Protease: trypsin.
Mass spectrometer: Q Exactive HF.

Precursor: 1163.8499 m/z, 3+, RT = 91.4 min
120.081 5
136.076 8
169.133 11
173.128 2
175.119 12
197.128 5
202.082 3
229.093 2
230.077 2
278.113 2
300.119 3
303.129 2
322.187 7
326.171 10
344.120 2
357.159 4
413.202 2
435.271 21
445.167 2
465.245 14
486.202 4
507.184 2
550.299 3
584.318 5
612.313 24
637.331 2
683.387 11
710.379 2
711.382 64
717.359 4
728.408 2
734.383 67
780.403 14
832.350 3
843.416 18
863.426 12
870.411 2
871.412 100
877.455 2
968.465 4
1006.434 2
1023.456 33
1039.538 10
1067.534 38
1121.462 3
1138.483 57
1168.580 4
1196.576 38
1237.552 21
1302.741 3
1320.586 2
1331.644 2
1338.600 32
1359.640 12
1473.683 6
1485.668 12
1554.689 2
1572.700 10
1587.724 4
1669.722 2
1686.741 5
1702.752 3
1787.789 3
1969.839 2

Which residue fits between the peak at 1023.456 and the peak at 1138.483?
With a residue mass of 115.027, aspartate (D) matches the gap of 115.027.

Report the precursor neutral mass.
3488.528 Da. Working: subtract the proton mass 1.00728 from the m/z, then multiply by 3.

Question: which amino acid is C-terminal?
Arginine [R].

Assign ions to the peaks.
- y1 +R, 175.119
- y2 +F, 322.187
- y3 +L, 435.271
- y4 +D, 550.299
- y5 +S, 637.331
- y6 +P, 734.383
- y7 +E, 863.426
- y8 +C[Carbamidomethyl], 1023.456
- y9 +D, 1138.483
- y10 +V, 1237.552
- y11 +T, 1338.600
- y12 +F, 1485.668
- y13 +S, 1572.700
- y14 +N, 1686.741
- y15 +T, 1787.789
- b1 +[TMTpro]-C[Carbamidomethyl], 465.245
- b2 +F, 612.313
- b3 +V, 711.382
- b4 +C[Carbamidomethyl], 871.412
- b5 +P, 968.465
- b6 +V, 1067.534
- b7 +E, 1196.576
- b8 +Y, 1359.640
- b9 +N, 1473.683
- b10 +N, 1587.724
- b11 +D, 1702.752
- y6-NH3, 717.359
- y8-NH3, 1006.434
- y9-NH3, 1121.462
- y11-H2O, 1320.586
- y13-H2O, 1554.689
- y14-NH3, 1669.722
- a2, 584.318
- a3, 683.387
- a4, 843.416
- a6, 1039.538
- a7, 1168.580
- a8, 1331.644
- int PV-CO, 169.133
- int PV, 197.128
- int NS, 202.082
- int NN, 229.093
- int ND, 230.077
- int YN, 278.113
- int PSD, 300.119
- int TNS, 303.129
- int PVE, 326.171
- int NND, 344.120
- int VC[Carbamidomethyl]P, 357.159
- int PSDL, 413.202
- int NNDT, 445.167
- int C[Carbamidomethyl]PVE, 486.202
- int YNND, 507.184
- imm F, 120.081
- imm Y, 136.076

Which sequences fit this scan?
[TMTpro]-C[Carbamidomethyl]FVC[Carbamidomethyl]PVEYNNDTNSFTVDC[Carbamidomethyl]EPSDLFR
Match confidence: confident

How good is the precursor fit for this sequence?
The theoretical m/z is 1163.8501, which gives an error of -0.1 ppm.